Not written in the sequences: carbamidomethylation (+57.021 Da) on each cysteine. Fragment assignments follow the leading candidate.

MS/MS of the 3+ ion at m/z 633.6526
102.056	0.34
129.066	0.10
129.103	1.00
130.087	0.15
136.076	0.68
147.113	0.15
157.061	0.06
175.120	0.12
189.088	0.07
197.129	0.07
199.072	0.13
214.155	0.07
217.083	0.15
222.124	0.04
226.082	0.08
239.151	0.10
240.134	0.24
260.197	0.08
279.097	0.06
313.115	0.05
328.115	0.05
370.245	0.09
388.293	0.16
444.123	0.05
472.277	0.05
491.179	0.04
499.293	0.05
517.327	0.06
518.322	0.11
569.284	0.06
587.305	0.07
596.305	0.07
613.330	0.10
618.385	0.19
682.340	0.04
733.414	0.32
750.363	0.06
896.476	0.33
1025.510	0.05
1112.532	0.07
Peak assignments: 147.113: y1 +K, 260.197: y2 +L, 388.293: y3 +K, 517.327: y4 +E, 618.385: y5 +T, 733.414: y6 +D, 896.476: y7 +Y, 1025.510: y8 +E, 1112.532: y9 +S, 370.245: b3 +KQI, 499.293: b4 +E, 613.330: b5 +N, 129.103: y1-H2O, 130.087: y1-NH3, 239.151: b2-H2O, 240.134: b2-NH3, 596.305: b5-NH3, 189.088: internal SE-CO, 199.072: internal SE-H2O, 217.083: internal SE, 279.097: internal YD, 472.277: internal TEKL, 102.056: E immonium, 136.076: Y immonium
Possible identities:
  KQIENSSSEYDTEKLK (very high)
Chemical formula: C80H131N21O32; Monoisotopic mass: 1897.9269 Da; Precursor mass error: +4.8 ppm; Explained intensity: 82%; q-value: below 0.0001

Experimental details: Sample details: material: cell pellet. Proteolysis was carried out with trypsin. The data come from Q Exactive.